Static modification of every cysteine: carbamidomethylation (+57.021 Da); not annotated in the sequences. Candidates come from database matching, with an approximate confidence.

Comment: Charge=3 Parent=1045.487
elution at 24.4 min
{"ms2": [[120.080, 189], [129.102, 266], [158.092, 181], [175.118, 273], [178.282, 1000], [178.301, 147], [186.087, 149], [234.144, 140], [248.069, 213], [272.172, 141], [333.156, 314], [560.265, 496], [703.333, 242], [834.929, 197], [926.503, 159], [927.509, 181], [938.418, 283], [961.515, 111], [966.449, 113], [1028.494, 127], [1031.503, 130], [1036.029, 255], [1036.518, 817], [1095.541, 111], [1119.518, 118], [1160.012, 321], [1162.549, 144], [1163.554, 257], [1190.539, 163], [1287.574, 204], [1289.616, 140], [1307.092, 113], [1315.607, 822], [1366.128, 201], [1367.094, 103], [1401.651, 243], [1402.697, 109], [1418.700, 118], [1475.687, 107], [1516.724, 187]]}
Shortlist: {"NAFATPTISLQDSCDYLDRGQPTSSFSR": "90%"}
Elemental formula: C133H204N38O48S | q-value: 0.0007 | Source protein: Transcription elongation factor SPT6 (Supt6h, Q62383) | Species: Mus musculus | Measured neutral mass: 3133.439 Da | Order not fixed by the main ion series: N1-A2, P6-T7, S9-D12, S13-R19, G20-S27
Peaks accounted for: 120.080 is imm. F; 158.092 is a2; 175.118 is y1; 186.087 is b2; 333.156 is b3; 703.333 is b7; 938.418 is y16^2; 966.449 is y9; 1160.012 is y20^2; 1307.092 is y23-17^2; 1315.607 is y23^2; 1366.128 is y24^2; 1401.651 is y25^2

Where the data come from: The sample originates from Mus musculus. Sample details: material: chromatoid body from testis; genotype: Smg6 germ-cell conditional knockout (Ngn3-Cre); extract: DDX4 immunoprecipitation (chromatoid body isolation). Proteins were proteolysed with trypsin. MS instrument: LTQ Orbitrap Elite | fragmentation: HCD.